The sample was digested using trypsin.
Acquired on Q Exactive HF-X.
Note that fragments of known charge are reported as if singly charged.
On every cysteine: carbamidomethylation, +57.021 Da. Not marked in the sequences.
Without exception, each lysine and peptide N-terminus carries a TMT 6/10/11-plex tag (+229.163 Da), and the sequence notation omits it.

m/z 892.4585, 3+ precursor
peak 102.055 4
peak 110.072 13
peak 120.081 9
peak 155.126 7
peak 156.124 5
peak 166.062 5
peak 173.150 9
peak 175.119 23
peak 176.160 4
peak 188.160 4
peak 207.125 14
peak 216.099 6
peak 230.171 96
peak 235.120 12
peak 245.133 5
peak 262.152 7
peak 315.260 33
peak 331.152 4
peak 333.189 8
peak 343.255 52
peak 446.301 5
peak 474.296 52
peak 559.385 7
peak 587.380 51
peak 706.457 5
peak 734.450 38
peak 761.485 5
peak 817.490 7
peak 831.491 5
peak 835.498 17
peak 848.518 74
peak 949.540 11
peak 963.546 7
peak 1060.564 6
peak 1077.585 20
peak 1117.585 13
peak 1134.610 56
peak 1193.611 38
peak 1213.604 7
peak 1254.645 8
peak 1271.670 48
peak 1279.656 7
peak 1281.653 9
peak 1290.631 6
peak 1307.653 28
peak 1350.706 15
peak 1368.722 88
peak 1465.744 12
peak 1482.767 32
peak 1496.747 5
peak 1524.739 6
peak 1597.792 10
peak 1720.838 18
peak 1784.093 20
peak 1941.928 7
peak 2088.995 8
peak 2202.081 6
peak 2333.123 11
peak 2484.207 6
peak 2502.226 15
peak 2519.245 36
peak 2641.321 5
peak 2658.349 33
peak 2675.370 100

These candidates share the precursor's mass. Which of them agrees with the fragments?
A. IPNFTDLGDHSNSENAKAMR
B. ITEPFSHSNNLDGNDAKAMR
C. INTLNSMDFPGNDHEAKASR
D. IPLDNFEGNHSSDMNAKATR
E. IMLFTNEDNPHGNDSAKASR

IMLFTNEDNPHGNDSAKASR, option E.

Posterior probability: 99%
Matched peaks: 2675.37 is precursor | 230.17 is intact tag | 1368.72 is y(11) | 848.52 is y(6) | 1134.61 is y(9) | 474.30 is b(2) | 343.26 is b(1) | 587.38 is b(3) | 1271.67 is y(10) | 1193.61 is b(8) | 734.45 is b(4) | 315.26 is a(1) | 1482.77 is y(12) | 1307.65 is b(9) | 175.12 is y(1) | 1077.59 is y(8) | 835.50 is b(5) | 1350.71 is y(11)-H2O | 207.13 is internal PH-CO | 110.07 is immonium H | 1117.59 is y(9)-NH3 | 235.12 is internal PH | 1465.74 is y(12)-NH3 | 2333.12 is y(19) | 949.54 is b(6) | 1597.79 is y(13) | 120.08 is immonium F | 1254.65 is y(10)-NH3 | 2089.00 is y(17) | 333.19 is y(3) | 1941.93 is y(16) | 963.55 is y(7) | 559.39 is a(3) | 262.15 is y(2) | 1279.66 is a(9) | 817.49 is b(5)-H2O | 1524.74 is b(11)-NH3 | 1290.63 is b(9)-NH3 | 216.10 is internal TN | 1060.56 is b(7)-H2O | 2202.08 is y(18) | 706.46 is a(4) | 831.49 is y(6)-NH3 | 446.30 is a(2) | 761.49 is y(5) | 245.13 is internal ML | 102.06 is immonium E